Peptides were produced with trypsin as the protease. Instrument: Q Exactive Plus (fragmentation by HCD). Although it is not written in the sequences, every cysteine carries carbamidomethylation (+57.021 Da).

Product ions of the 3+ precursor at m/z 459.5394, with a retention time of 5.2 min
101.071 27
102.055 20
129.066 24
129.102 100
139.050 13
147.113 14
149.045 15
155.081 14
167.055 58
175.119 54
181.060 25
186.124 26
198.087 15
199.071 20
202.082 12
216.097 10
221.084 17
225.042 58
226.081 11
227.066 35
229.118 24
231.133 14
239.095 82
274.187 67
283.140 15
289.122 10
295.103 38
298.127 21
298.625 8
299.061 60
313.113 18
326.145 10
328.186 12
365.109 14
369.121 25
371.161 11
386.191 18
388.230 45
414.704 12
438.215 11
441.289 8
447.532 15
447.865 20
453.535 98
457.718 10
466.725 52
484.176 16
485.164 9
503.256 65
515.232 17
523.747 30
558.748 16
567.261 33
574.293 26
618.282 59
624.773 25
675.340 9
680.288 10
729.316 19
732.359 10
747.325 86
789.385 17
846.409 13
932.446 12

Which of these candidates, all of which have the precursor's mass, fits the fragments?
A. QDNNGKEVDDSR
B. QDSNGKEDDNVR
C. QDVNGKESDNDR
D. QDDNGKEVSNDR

B, which is QDSNGKEDDNVR.

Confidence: high
Fragment matches:
175.119	y1
274.187	y2
388.230	y3
503.256	y4
618.282	y5
747.325	y6
438.215	y7²⁺
932.446	y8
466.725	y8²⁺
523.747	y9²⁺
567.261	y10²⁺
624.773	y11²⁺
729.316	y6-H2O
457.718	y8-H2O²⁺
515.232	y9-NH3²⁺
558.748	y10-NH3²⁺
226.081	b2-H2O
227.066	b2-NH3
313.113	b3-H2O
484.176	b5-H2O
485.164	b5-NH3
371.161	b7-H2O²⁺
101.071	a1
216.097	a2
453.535	parent-H2O³⁺
186.124	int GK
202.082	int SN
102.055	imm. E